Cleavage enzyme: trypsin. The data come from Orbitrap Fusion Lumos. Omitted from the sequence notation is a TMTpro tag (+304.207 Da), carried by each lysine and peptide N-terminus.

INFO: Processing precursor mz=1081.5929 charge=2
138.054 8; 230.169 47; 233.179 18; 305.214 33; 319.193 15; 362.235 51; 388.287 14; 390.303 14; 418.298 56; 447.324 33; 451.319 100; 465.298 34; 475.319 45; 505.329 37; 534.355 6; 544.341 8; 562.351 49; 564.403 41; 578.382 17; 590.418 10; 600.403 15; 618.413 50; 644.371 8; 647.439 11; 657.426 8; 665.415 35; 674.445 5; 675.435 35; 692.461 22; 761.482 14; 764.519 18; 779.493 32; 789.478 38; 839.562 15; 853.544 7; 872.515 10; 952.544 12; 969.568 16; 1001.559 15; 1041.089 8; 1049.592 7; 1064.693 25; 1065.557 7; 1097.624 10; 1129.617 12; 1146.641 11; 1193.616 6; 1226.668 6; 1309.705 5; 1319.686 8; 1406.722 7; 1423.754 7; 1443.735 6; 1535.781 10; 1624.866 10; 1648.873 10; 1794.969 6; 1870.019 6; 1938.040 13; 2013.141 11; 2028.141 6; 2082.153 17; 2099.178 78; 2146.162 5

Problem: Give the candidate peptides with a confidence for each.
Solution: GISLNM[Oxidation]EQW[Trp->Kynurenin]SQLK (90%)

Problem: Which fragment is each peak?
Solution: 451.319 (y1); 564.403 (y2); 692.461 (y3); 779.493 (y4); 969.568 (y5); 1097.624 (y6); 1226.668 (y7); 362.235 (b1); 475.319 (b2); 562.351 (b3); 675.435 (b4); 789.478 (b5); 1065.557 (b7); 1193.616 (b8); 761.482 (y4-H2O); 952.544 (y5-NH3); 1309.705 (y8-CH4SO); 1423.754 (y9-CH4SO); 544.341 (b3-H2O); 657.426 (b4-H2O); 872.515 (b6-CH4SO); 1001.559 (b7-CH4SO); 1129.617 (b8-CH4SO); 1319.686 (b9-CH4SO); 1406.722 (b10-CH4SO); 447.324 (a2); 534.355 (a3); 647.439 (a4); 1049.592 (precursor-CH4SO^2+); 305.214 (intact tag)

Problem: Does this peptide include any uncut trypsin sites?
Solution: No, none.

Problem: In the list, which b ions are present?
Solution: b1, b2, b3, b4, b5, b7 and b8.

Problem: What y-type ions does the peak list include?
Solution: y1, y2, y3, y4, y5, y6 and y7.